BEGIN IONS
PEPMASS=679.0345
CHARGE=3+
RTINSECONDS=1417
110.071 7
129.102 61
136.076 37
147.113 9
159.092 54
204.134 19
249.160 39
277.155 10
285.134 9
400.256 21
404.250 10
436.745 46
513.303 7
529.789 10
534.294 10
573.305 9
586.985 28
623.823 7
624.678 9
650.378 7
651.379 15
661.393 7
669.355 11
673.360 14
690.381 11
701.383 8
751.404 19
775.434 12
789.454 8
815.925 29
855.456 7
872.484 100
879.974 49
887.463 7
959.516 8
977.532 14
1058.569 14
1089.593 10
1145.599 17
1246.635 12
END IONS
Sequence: YLKEGVVTSWPNKESLGK [secure]
Calculated mass: 2034.0786 Da | Explained intensity: 88% | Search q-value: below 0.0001 | Protein match: Chaperone protein HtpG (htpG, B2UP42) | Position in protein: 368-385 | Organism: Akkermansia muciniphila | Measured neutral mass: 2034.082 Da
Labelled peaks:
147.113  y1+
204.134  y2+
404.250  y4+
661.393  y6+
775.434  y7+
872.484  y8+
436.745  y8++
1058.569  y9+
529.789  y9++
1145.599  y10+
573.305  y10++
1246.635  y11+
623.823  y11++
673.360  y12++
751.404  y14++
815.925  y15++
879.974  y16++
586.985  y16+++
624.678  y17+++
277.155  b2+
534.294  b4+
690.381  b6+
789.454  b7+
977.532  b9+
129.102  y1-H2O+
855.456  y8-NH3+
959.516  b9-H2O+
249.160  a2+
669.355  internal PNKESL
136.076  immonium Y
159.092  immonium W

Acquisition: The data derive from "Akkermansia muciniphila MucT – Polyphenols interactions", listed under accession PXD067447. Organism(s): Akkermansia muciniphila ATCC BAA-835. Digestion protease: trypsin. Measured on Orbitrap Exploris 480 (HCD).